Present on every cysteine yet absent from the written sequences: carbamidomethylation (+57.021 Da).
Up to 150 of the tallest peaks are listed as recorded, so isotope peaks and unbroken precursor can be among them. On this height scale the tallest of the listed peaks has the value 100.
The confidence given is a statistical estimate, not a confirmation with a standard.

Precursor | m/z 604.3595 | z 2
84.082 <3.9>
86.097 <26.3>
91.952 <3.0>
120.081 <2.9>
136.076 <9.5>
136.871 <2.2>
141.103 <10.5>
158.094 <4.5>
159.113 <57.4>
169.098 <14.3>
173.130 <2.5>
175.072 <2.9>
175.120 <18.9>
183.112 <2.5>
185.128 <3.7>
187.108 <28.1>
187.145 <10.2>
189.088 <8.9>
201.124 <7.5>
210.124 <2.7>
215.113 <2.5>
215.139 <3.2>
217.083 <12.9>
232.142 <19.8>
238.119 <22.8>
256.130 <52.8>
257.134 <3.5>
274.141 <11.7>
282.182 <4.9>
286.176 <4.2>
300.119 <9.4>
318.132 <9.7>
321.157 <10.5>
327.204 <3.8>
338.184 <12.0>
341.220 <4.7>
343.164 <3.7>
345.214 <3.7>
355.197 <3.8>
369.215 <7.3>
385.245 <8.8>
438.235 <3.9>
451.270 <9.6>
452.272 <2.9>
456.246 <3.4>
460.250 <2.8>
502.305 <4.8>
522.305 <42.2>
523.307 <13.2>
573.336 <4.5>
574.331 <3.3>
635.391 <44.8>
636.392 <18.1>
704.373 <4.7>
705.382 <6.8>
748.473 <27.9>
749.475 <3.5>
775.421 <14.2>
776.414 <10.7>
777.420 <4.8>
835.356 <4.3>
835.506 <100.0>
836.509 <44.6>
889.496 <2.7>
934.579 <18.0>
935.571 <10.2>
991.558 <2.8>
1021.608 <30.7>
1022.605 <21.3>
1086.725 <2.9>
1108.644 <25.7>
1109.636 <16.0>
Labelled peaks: 86.097 is imm. L/I | 136.076 is imm. Y | 158.094 is y1-NH3 | 159.113 is a2 | 169.098 is b2-H2O | 173.130 is int. SL-CO | 175.072 is int. SS | 175.120 is y1 | 185.128 is int. IA | 187.108 is b2 | 201.124 is int. SL | 256.130 is b3-H2O | 257.134 is b3-H2O 13C | 274.141 is b3 | 321.157 is y2-NH3 | 338.184 is y2 | 355.197 is b4-H2O | 385.245 is int. SLIA | 451.270 is y3 | 452.272 is y3 13C | 502.305 is y9-H2O^2 | 522.305 is y4 | 523.307 is y4 13C | 635.391 is y5 | 636.392 is y5 13C | 748.473 is y6 | 749.475 is y6 13C | 835.506 is y7 | 836.509 is y7 13C | 934.579 is y8 | 1021.608 is y9 | 1022.605 is y9 13C | 1108.644 is y10
Proposed sequence: VSSVSLIAIYR
Certainty: 0.99
Chemical formula: C55H94N14O16; Calculated mass: 1206.6972 Da; Share of listed intensity explained: 73%; Bond coverage: 10 of 10; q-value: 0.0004; Protein match: Small ribosomal subunit protein uS12 (rps23, Q55A19); Position in protein: 125-135; Residues whose order the peaks leave open: none

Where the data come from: Sample species: Dictyostelium discoideum. Digestion was done with trypsin. Setup: Q Exactive, HCD.